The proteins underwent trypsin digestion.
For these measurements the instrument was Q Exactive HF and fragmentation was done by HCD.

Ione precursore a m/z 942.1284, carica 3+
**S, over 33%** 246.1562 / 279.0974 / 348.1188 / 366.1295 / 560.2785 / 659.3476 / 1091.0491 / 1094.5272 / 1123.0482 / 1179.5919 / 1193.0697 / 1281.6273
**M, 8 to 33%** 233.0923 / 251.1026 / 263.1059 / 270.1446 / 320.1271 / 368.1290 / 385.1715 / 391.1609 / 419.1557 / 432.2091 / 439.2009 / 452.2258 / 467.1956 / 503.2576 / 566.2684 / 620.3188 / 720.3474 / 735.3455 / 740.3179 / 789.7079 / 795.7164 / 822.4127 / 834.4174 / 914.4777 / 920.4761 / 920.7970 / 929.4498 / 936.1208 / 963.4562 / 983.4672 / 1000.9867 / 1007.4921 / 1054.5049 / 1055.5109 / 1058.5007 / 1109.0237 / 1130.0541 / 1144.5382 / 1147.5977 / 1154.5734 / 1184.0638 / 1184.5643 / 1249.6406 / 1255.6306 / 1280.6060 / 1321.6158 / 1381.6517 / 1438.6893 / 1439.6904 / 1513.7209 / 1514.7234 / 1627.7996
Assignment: VM(diox)GFIGGTSDRPAPISDKEVDAIM(ox)NR
ID confidence: 0.40
Observed mass: 2823.363 Da
Fragment matches:
  263.1059 b2
  320.1271 b3
  368.1290 internal M(diox)GF
  439.2009 a4
  467.1956 b4
  620.3188 y5
  735.3455 y6
  834.4174 y7
  914.4777 y16^2
  920.7970 p-64^3
  936.1208 p-18^3
  963.4562 y8
  1091.0491 y21-64^2
  1094.5272 y20^2
  1123.0482 y21^2
  1147.5977 y22-64^2
  1179.5919 y22^2
  1249.6406 y24-64^2
  1281.6273 y24^2
  1321.6158 b13
  1514.7234 b15-17